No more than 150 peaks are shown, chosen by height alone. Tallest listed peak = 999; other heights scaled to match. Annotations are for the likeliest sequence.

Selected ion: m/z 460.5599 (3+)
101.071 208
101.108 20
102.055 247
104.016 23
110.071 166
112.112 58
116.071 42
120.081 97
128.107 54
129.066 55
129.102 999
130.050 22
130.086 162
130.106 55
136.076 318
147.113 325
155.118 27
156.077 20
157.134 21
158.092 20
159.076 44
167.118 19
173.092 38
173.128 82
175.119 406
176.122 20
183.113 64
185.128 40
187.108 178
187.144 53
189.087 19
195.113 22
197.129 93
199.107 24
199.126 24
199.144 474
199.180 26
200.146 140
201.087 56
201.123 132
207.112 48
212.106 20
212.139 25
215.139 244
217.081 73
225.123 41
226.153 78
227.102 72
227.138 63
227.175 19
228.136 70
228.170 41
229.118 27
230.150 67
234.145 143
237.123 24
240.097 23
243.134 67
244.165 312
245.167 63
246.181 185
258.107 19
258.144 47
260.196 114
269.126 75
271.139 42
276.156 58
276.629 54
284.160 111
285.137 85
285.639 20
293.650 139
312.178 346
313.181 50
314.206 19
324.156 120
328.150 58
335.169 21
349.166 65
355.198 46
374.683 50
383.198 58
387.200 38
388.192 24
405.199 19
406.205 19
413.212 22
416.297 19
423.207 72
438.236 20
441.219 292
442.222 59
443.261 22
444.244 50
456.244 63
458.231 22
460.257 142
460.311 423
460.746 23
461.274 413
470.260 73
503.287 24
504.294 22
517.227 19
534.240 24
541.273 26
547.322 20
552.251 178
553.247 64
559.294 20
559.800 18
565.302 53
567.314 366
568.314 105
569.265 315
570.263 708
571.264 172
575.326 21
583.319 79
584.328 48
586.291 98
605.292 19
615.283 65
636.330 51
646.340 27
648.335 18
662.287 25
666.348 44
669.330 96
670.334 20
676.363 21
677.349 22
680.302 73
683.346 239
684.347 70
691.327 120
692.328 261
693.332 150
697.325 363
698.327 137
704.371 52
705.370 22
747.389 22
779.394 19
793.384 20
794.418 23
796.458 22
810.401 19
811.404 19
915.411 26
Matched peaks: none made
Top candidate: no confident match

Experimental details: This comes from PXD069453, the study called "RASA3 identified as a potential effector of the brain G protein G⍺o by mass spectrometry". The origin of the sample is Mus musculus. The study asks whether activated Gαo directly binds effector proteins in the brain. Gαo complexes were immunopurified from mouse brain lysates pretreated with GDP or GTPγS, with control IgG immunoprecipitations as negative controls, in triplicate, and analysed by LC-MS/MS to find proteins enriched with active Gαo. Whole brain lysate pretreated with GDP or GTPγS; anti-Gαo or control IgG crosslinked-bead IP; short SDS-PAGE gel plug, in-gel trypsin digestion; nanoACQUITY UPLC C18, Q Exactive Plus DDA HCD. Proteins were cut into peptides with trypsin. Data acquired on Q Exactive Plus.